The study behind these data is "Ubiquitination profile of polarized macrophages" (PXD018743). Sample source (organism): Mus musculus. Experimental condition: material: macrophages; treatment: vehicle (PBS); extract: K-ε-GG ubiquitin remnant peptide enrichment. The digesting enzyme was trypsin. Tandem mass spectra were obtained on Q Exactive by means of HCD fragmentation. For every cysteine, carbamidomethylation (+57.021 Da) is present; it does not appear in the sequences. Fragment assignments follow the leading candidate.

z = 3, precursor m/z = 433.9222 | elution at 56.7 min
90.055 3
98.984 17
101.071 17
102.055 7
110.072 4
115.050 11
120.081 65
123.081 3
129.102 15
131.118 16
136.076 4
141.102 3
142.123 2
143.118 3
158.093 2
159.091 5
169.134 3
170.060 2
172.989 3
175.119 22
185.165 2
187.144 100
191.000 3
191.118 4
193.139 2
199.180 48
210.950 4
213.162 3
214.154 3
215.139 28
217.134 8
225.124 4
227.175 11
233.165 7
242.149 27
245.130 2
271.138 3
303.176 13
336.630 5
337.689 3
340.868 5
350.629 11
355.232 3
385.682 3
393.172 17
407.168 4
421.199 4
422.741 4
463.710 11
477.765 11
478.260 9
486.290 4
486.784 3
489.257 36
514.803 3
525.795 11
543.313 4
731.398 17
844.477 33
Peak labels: Imm-Q 101.071; y1-NH3 158.093; Imm-W 159.091; y1 175.119; a2 187.144; internal-LL-CO 199.180; internal-LQ-CO 214.154; b2 215.139; internal-LL 227.175; internal-LQ 242.149; y3²⁺ 245.130; y2 303.176; internal-LLQ 355.232; y5²⁺ 422.741; y6-NH3²⁺ 478.260; y3 489.257; y7²⁺ 543.313; y4 731.398; y5 844.477
Candidate: TLLQLK[GG]WQR
Confidence: 99%
Molecular formula: C59H98N18O15 | Theoretical neutral mass: 1298.7459 Da | Error: -0.9 ppm | Bond coverage: 6 of 8 | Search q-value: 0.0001 | Protein match: DNA-directed RNA polymerase I subunit RPA1 (Polr1a, O35134) | Position in protein: 1201-1209 | Order taken from the database: T1-L2, L3-Q4